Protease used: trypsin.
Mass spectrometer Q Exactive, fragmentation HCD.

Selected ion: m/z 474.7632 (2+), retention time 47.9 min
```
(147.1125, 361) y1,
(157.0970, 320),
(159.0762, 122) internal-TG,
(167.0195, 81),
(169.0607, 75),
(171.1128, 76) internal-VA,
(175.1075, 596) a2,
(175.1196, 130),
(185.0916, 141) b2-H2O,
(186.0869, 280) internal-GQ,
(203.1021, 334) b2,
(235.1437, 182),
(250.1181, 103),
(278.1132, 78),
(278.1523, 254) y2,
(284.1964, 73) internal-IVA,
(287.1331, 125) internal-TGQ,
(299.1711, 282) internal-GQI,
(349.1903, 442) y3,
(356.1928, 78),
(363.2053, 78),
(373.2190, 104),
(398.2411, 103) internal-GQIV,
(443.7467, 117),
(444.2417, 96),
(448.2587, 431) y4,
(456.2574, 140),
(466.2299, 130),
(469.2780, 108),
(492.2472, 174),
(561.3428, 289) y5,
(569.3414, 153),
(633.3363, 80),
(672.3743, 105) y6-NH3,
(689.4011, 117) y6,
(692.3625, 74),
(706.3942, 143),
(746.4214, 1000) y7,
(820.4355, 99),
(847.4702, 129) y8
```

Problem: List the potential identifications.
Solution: TTGQIVAMK
Match probability: 0.99
Not ruled out: none

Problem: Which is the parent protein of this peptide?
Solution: Cyclin-dependent kinase 1 (Cdk1, P39951), residues 25 to 33.

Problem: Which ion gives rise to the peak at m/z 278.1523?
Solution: What appears at m/z 278.1523 is y2, namely the last 2 residues (MK), charge 1+.